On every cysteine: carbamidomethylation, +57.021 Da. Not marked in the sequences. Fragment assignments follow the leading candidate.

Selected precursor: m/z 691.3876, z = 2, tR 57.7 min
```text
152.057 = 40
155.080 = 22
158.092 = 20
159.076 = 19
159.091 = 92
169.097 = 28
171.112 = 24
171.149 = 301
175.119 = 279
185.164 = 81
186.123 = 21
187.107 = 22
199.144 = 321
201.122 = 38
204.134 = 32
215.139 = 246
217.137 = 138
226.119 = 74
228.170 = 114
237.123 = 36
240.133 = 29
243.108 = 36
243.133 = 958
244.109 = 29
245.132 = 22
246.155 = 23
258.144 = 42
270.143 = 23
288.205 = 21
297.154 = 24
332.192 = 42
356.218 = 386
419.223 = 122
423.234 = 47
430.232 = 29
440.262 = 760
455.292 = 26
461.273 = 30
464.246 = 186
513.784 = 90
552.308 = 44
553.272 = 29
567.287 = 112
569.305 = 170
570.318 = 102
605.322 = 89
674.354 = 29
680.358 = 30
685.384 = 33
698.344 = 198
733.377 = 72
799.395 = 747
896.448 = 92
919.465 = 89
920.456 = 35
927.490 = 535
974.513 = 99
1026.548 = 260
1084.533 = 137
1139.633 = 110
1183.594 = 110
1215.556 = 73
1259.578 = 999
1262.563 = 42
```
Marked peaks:
- y1-NH3, 158.092
- internal PA, 169.097
- y1, 175.119
- a2, 215.139
- internal VK, 228.170
- b2, 243.133
- y2, 246.155
- b3, 356.218
- y4-NH3, 423.234
- y4, 440.262
- b4, 455.292
- y8(2+), 464.246
- y9(2+), 513.784
- y5, 569.305
- y10(2+), 570.318
- y6, 698.344
- y7, 799.395
- y8, 927.490
- y9, 1026.548
- y10, 1139.633
Suggested sequence: LEIVKTEEPPAR 99%
Theoretical neutral mass: 1380.7613 Da | Mass error: -0.5 ppm | Explained intensity: 58% | Cleavages seen: 9 of 11 | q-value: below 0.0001 | Precursor neutral mass: 1380.761 Da | Stretches of unproven order: L1-E2

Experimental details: The study covers Alteromonas macleodii and Ruegeria pomeroyi DSS-3. Two copiotrophic marine bacteria, Ruegeria pomeroyi DSS-3 and Alteromonas macleodii MIT1002, were grown in batch culture on glucose, acetate, or both at equal carbon equivalents. Growth, uptake, respiration and gene and protein expression were followed through the growth cycle to understand determinants of bacterial growth and carbon use efficiency. Proteomes of biological triplicates were measured by label-free LC-MS/MS. Sample conditions: strain: DSS-3; material: cells; medium: acetate. The protease used was trypsin. The peptides were measured on Orbitrap Fusion.